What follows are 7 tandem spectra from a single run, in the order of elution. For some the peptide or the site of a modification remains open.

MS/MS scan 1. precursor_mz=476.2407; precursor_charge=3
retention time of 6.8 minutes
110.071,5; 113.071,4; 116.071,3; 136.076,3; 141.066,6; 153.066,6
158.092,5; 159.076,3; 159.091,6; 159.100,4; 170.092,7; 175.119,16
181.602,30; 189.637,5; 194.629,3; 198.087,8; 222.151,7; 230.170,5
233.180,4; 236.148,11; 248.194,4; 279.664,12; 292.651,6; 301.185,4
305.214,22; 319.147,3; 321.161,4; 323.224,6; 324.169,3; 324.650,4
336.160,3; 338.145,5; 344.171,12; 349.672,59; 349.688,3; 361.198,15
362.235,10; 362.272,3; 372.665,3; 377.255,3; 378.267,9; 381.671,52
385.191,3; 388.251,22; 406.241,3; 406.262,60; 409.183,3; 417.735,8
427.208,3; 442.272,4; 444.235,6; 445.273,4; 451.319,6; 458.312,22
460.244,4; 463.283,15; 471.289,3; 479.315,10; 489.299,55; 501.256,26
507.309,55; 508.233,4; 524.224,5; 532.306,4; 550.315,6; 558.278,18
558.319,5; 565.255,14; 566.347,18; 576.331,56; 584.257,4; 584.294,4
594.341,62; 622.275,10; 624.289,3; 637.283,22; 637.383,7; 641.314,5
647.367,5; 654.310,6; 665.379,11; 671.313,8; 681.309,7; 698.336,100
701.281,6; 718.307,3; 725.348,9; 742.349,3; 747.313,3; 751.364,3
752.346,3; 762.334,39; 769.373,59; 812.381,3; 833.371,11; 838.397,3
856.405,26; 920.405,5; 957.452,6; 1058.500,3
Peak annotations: internal GT[Dehydrated]-CO = 113.071; internal GT[Dehydrated] = 141.066; y1-NH3 = 158.092; internal SA = 159.076; imm. W = 159.091; y1 = 175.119; internal GT[Dehydrated]G = 198.087; cleaved tag = 305.214; y2-NH3 = 344.171; y7-CH4SO++ = 349.672; y2 = 361.198; y7-H2O++ = 372.665; a1 = 378.267; y7++ = 381.671; b1 = 406.262; y3-CH4SO = 444.235; a2 = 479.315; b2-H2O = 489.299; y4-CH4SO = 501.256; b2 = 507.309; y3 = 508.233; y5-CH4SO = 558.278; y4 = 565.255; a3 = 566.347; b3-H2O = 576.331; b3 = 594.341; y5 = 622.275; a4 = 637.383; y6-CH4SO = 641.314; b4-H2O = 647.367; b4 = 665.379; y7-CH4SO = 698.336; y7 = 762.334; y8-CH4SO = 769.373; y8 = 833.371; y9-CH4SO = 856.405; y9 = 920.405; y10-CH4SO = 957.452
Candidate: [TMTpro]-TTSAGT[Dehydrated]GGM[Oxidation]WR
Certainty: probable

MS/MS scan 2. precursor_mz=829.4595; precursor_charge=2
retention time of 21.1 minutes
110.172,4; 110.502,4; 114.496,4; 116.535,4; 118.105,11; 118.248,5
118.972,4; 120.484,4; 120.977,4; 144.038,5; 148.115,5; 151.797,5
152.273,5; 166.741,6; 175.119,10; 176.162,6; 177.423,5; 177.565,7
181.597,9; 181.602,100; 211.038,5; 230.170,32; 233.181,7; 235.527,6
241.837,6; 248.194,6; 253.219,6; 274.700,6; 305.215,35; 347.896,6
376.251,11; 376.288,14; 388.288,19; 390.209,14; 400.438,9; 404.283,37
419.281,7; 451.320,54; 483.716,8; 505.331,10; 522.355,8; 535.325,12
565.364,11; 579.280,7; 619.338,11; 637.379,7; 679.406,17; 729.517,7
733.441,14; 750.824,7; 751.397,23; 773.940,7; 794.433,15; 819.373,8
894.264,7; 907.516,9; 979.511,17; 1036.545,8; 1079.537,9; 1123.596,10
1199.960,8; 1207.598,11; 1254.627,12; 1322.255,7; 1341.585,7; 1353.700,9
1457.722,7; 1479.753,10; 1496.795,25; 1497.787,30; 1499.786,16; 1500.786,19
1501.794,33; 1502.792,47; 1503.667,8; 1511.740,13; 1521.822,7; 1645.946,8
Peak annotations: cleaved tag = 305.215; a1 = 376.288; b1 = 404.283; y1 = 451.320; b2 = 535.325; y2 = 565.364; y3 = 679.406; b4 = 751.397; y4 = 794.433; y5 = 907.516; b6 = 979.511; y7 = 1123.596; b8 = 1207.598; y8 = 1254.627
Candidate: [TMTpro]-VMSEIDNNK[TMTpro]
Certainty: confident

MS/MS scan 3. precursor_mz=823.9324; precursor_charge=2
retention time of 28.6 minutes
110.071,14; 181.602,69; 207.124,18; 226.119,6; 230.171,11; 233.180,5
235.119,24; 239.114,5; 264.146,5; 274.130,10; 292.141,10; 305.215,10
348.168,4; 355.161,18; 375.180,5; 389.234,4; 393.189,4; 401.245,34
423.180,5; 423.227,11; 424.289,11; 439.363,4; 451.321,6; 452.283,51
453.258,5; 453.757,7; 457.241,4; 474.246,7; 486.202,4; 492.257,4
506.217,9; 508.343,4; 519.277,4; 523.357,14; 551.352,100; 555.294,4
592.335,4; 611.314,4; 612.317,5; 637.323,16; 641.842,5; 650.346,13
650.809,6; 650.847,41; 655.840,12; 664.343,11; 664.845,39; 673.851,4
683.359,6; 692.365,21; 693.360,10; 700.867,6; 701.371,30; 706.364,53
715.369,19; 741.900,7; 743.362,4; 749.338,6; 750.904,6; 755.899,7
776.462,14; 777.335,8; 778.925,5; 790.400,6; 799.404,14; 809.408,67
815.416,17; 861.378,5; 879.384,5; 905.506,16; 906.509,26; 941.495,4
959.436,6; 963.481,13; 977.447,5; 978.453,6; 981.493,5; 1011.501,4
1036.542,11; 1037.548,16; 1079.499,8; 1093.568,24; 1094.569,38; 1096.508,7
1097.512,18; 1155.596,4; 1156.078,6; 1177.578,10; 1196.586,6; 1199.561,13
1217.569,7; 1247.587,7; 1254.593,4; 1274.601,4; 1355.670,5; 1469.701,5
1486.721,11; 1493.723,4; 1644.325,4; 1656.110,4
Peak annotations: imm. H = 110.071; internal GPH = 292.141; cleaved tag = 305.215; internal PQE = 355.161; internal GPHT = 393.189; internal MGPH = 423.180; a1 = 424.289; b1 = 452.283; y4 = 457.241; internal PQEM = 486.202; a2 = 523.357; b2 = 551.352; y6 = 611.314; b9++ = 664.343; b4 = 776.462; parent-NH3++ = 815.416; b5 = 905.506; b6 = 1036.542; b7 = 1093.568; y10 = 1096.508
Candidate: [TMTpro]-FVPQEMGPHTVT
Certainty: confident

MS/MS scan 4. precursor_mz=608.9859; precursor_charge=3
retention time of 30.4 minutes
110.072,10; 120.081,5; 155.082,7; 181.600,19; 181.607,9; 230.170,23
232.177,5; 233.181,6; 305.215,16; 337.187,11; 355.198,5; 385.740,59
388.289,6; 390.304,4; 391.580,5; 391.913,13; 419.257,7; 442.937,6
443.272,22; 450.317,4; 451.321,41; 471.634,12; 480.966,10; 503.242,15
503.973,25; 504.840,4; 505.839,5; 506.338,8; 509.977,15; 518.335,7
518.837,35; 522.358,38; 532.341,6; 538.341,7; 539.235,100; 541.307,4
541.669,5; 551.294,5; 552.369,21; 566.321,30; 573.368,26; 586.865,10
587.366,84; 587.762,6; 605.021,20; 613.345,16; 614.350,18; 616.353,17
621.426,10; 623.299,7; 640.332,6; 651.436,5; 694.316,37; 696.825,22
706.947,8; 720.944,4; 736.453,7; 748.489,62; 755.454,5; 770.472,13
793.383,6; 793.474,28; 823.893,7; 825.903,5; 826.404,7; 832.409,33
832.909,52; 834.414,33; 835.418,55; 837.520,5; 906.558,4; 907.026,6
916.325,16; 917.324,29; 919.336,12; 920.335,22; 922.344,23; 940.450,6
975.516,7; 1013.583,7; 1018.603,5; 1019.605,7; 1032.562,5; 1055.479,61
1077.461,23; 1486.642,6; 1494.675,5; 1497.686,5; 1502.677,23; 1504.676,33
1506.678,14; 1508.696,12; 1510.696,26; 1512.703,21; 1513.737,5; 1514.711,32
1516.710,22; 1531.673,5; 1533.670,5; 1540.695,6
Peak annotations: imm. F = 120.081; cleaved tag = 305.215; b1 = 419.257; y1 = 451.321; a2 = 551.294; y2 = 552.369; y7++ = 566.321; y3 = 651.436; b3 = 694.316; y4 = 748.489; b4 = 793.383; b5 = 940.450; y6 = 1032.562; b6 = 1077.461
Candidate: [TMTpro]-NC[Carbamidomethyl]DVFDPVTK[TMTpro] with a sodium ion in place of a proton (+21.982 Da); the site is not settled
Certainty: possible

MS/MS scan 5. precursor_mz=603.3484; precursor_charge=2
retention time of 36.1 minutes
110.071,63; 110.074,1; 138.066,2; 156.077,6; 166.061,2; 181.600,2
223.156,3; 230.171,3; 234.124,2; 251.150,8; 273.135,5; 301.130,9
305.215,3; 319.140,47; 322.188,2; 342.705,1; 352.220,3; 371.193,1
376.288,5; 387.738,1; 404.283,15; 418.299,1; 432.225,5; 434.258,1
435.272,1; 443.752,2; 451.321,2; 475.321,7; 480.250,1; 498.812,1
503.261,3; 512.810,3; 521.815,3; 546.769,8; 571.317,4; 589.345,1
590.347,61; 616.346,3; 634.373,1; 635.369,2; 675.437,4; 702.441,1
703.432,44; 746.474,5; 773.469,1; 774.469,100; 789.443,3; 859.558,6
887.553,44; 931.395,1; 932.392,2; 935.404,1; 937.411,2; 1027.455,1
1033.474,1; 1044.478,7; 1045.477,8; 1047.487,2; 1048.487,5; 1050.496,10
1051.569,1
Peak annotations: imm. H = 110.071; internal LH-CO = 223.156; internal LH = 251.150; y2-H2O = 301.130; cleaved tag = 305.215; y2 = 319.140; internal ALH = 322.188; internal ADIA = 371.193; a1 = 376.288; b1 = 404.283; y3 = 432.225; internal IALH = 435.272; b2 = 475.321; y4 = 503.261; b7++ = 512.810; b3 = 590.347; y5 = 616.346; a4 = 675.437; b4 = 703.432; a5 = 746.474; b5 = 774.469; a6 = 859.558; b6 = 887.553
Candidate: [TMTpro]-VADIALHY
Certainty: confident

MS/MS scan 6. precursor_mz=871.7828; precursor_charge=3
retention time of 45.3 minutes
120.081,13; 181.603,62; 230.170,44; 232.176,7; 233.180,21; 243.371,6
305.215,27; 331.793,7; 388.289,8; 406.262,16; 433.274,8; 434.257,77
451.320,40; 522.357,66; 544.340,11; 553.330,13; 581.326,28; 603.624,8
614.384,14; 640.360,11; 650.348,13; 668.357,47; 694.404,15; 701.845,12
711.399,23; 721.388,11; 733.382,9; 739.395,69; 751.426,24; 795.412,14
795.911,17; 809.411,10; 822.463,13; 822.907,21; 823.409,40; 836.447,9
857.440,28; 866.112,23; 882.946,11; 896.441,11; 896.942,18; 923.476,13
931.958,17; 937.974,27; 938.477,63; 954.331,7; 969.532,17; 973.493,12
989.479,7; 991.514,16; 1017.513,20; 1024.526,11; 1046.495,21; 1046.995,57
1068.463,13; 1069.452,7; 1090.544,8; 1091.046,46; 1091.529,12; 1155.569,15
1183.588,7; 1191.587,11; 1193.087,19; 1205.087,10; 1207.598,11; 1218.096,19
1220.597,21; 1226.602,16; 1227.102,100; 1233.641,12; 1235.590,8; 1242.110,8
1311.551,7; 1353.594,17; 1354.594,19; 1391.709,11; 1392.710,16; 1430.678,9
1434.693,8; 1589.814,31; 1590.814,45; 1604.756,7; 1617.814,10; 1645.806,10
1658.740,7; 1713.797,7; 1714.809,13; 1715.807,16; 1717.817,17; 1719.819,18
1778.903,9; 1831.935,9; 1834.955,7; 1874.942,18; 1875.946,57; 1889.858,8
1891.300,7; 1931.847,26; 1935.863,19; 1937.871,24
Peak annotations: imm. F = 120.081; cleaved tag = 305.215; a1 = 406.262; b1 = 434.257; y1 = 451.320; y2 = 522.357; a2 = 553.330; b2 = 581.326; a3 = 640.360; b3-H2O = 650.348; b3 = 668.357; y4 = 694.404; a4 = 711.399; b4-H2O = 721.388; b4 = 739.395; y5 = 751.426; y13++ = 795.412; y13++ 13C = 795.911; y6 = 822.463; b5 = 836.447; parent-NH3+++ = 866.112; b6 = 923.476; y16++ = 937.974; y7 = 969.532; y17++ = 973.493; b7 = 1024.526; y19++ = 1090.544; y9 = 1233.641; y11 = 1391.709; y11 13C = 1392.710; y13 = 1589.814; y13 13C = 1590.814; y16 = 1874.942
Candidate: [TMTpro]-EFSAPSTPTGTLEFAGGDAK[TMTpro] plus a sodium ion in place of a proton (+21.982 Da), site not determined
Certainty: probable

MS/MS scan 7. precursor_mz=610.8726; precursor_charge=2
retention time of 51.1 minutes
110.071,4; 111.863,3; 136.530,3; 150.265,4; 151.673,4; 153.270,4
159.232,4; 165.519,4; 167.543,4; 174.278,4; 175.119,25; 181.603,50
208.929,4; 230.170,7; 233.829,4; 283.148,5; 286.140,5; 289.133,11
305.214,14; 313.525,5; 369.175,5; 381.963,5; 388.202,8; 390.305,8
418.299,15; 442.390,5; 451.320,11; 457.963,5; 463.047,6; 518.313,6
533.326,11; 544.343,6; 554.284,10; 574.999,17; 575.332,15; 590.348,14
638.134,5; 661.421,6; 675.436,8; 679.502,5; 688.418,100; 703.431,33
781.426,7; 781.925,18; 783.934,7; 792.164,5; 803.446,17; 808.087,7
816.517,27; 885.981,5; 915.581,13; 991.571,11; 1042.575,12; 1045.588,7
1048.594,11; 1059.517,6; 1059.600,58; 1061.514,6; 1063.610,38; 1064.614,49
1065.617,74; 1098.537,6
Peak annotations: y1 = 175.119; internal DGL = 286.140; y2-NH3 = 289.133; cleaved tag = 305.214; y3-NH3 = 388.202; a1 = 390.305; b1 = 418.299; y4 = 518.313; b2 = 533.326; b3 = 590.348; a4 = 675.436; y6 = 688.418; b4 = 703.431; y7 = 803.446; b5 = 816.517; b6 = 915.581
Candidate: [TMTpro]-IDGLLVMR
Certainty: confident

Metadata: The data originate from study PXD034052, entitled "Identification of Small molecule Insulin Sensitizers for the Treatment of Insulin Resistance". Organism of origin: Mus musculus. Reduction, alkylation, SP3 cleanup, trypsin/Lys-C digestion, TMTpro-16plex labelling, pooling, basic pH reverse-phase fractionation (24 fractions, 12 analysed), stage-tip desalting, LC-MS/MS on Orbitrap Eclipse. Sample details: multiplex: pooled TMTpro-16plex channels of mixed experimental conditions. Enzymatic digestion was performed using trypsin. Tandem mass spectra were obtained on Orbitrap Eclipse by means of HCD fragmentation.